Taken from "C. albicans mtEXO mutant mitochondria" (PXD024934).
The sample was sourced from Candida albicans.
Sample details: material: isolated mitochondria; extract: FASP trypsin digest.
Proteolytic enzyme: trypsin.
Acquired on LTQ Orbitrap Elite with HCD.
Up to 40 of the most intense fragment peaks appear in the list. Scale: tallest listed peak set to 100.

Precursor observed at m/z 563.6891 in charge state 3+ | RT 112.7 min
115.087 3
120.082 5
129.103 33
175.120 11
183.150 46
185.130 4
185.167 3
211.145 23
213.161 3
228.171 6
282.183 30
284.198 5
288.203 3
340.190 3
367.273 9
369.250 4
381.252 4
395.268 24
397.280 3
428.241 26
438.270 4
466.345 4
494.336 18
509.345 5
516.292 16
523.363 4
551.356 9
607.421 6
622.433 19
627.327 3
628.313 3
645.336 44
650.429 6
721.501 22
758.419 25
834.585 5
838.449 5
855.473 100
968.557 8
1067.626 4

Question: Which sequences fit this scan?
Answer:
* VKPIAIVLPIENNLR: confident

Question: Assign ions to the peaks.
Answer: 175.120 [y1], 185.130 [int. IA], 185.167 [int. IV-CO], 211.145 [b2-NH3], 213.161 [int. IV], 228.171 [b2], 282.183 [int. PIA], 284.198 [int. AIV], 288.203 [y2], 340.190 [int. PIE], 395.268 [int. PIAI], 397.280 [int. IAIV], 428.241 [y7^2+], 494.336 [int. PIAIV], 509.345 [b5], 516.292 [y4], 607.421 [int. PIAIVL], 622.433 [b6], 627.327 [y5-H2O], 628.313 [y5-NH3], 645.336 [y5], 721.501 [b7], 758.419 [y6], 834.585 [b8], 838.449 [y7-NH3], 855.473 [y7], 968.557 [y8], 1067.626 [y9]

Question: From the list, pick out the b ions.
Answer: b2, b5, b6, b7 and b8.

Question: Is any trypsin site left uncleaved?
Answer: It has none.

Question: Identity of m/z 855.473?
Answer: The signal at m/z 855.473 is annotated y7: the last 7 residues (PIENNLR), charge 1+.